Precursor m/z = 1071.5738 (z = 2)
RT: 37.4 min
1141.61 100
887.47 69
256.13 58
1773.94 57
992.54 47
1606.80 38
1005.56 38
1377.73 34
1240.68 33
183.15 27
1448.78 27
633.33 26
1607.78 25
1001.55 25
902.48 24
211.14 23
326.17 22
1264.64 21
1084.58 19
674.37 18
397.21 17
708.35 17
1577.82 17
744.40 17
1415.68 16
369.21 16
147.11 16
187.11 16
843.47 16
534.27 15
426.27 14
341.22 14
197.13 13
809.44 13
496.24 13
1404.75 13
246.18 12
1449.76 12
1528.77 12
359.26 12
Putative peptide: SAPLPVEAHVGPELAGEELVK
ID confidence: 99%
Modified residues: none | Elemental formula: C96H156N24O31 | Error: -1.8 ppm | Matched intensity: 73% | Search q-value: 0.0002 | Precursor neutral mass: 2141.133 Da | Residues whose order the peaks leave open: S1-A2, P5-V6, P12-A15, G16-E18
Peaks accounted for: 147.11 = y_1, 246.18 = y_2, 359.26 = y_3, 674.37 = y_6, 1084.58 = y_10, 1141.61 = y_11, 1240.68 = y_12, 1377.73 = y_13, 1448.78 = y_14, 1577.82 = y_15, 1773.94 = y_17, 887.47 = y_17^2, 992.54 = y_19^2, 256.13 = b_3, 369.21 = b_4, 902.48 = b_9, 1001.55 = b_10, 341.22 = a_4, 183.15 = internal-PL-CO, 197.13 = internal-PV, 211.14 = internal-PL, 326.17 = internal-PVE, 397.21 = internal-PVEA, 534.27 = internal-PVEAH, 633.33 = internal-PVEAHV

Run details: Proteolytic enzyme: trypsin. Mass spectrometer used: Q Exactive.